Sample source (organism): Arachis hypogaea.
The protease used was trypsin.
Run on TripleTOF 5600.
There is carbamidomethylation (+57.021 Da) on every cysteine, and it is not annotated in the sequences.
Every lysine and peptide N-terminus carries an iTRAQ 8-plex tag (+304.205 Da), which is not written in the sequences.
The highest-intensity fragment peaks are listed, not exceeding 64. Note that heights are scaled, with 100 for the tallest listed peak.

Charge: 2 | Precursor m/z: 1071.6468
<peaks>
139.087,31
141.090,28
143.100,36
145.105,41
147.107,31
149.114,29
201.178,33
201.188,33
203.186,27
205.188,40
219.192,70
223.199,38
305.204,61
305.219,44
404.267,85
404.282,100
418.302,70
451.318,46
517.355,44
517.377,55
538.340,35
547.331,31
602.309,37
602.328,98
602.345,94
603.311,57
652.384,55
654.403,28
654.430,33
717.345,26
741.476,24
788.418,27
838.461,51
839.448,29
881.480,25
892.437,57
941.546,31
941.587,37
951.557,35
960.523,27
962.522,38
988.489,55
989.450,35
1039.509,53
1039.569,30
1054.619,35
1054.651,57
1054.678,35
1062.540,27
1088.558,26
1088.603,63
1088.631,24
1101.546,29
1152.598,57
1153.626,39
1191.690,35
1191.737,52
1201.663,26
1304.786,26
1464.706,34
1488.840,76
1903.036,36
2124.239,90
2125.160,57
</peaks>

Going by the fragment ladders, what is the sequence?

Given a precursor m/z of 1071.6468 and a charge of 2+, the neutral mass equals 2141.279 Da.

y ions read from the C-terminal end; the starting point is water plus a proton (19.018):
y1 451.318: +432.300 = K(+304.21)
y2 538.340: +87.022 = S
y3 652.384: +114.044 = N
y4 838.461: +186.077 = W
y5 951.557: +113.096 = L/I
y6 1088.603: +137.046 = H
y? 1488.840: +400.237 = unidentified residues
Step from the final y ion to the whole peptide (MH+): 653.45 = unidentified residues

b-ion ladder, read starting at the N-terminus, from a single proton (1.007):
b1 404.282: +403.275 = V with the terminal +304.21
b2 517.355: +113.073 = L/I
b3 654.430: +137.075 = H
b? 941.587: +287.157 = perhaps M + R (order unknown)
b? 1191.737: +250.150 = perhaps H + L/I (order unknown)

From b 941.587, y 1088.603 and the neutral mass: 113.10 = L/I

These steps get as far as VLH{287.157}LHLWNSK, leaving the gaps open. Mass does not tell L from I, so L stands for either.

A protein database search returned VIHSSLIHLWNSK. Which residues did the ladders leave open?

- SSL: calculated 287.148, observed 287.157
Whole peptide: calculated 2141.257 Da, measured 2141.279.

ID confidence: 99%
Matched peaks:
451.318  y1
538.340  y2
652.384  y3
838.461  y4
951.557  y5
1088.603  y6
1488.840  y10
404.282  b1
517.355  b2
654.430  b3
941.587  b6
1054.651  b7
1191.737  b8
1304.786  b9